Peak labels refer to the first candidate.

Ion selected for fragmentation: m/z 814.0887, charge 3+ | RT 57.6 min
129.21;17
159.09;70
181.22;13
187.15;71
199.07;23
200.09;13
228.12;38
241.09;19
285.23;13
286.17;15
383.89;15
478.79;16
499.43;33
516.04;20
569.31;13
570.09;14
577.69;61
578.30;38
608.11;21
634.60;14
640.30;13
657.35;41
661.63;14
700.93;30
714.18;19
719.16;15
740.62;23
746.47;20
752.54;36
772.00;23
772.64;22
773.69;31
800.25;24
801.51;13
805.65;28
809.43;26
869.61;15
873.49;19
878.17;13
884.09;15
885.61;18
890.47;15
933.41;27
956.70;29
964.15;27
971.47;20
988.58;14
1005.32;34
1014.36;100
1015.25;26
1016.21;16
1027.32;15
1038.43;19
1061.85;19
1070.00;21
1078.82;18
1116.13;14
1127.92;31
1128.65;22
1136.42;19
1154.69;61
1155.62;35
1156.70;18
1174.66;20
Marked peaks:
499.43  y4
657.35  y6 +SA
772.64  y7 +D
885.61  y8 +L
956.70  y9 +A
478.79  y9++
1154.69  y11 +PT
577.69  y11++
634.60  y12++ +L
1014.36  y19++
1127.92  y21++ +VQ
752.54  y21+++
187.15  b2 +SV
286.17  b3 +V
971.47  b19++
129.21  y1-H2O
640.30  y6-NH3
801.51  b8-NH3
159.09  a2
1155.62  y11 isotope
Candidate: SVVQTGDMKLNLPTALDSAHQSK
Confidence: confident
Bonds covered: 10 of 22
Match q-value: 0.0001
Taxon: Methylorubrum extorquens
Observed mass: 2439.244 Da
Residues whose order the peaks leave open: S1-V2, T5-N11, P13-T14, S18-A19, H20-K23

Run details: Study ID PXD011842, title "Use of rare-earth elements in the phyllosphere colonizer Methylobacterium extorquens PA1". The sample was sourced from Methylorubrum extorquens PA1. The sample: strain: PA1; material: bacterial cells; setting: in planta (Arabidopsis thaliana phyllosphere). Protein cleavage by trypsin. Run on Orbitrap Fusion, fragmented with HCD. Fragment tolerance: 0.5 m/z.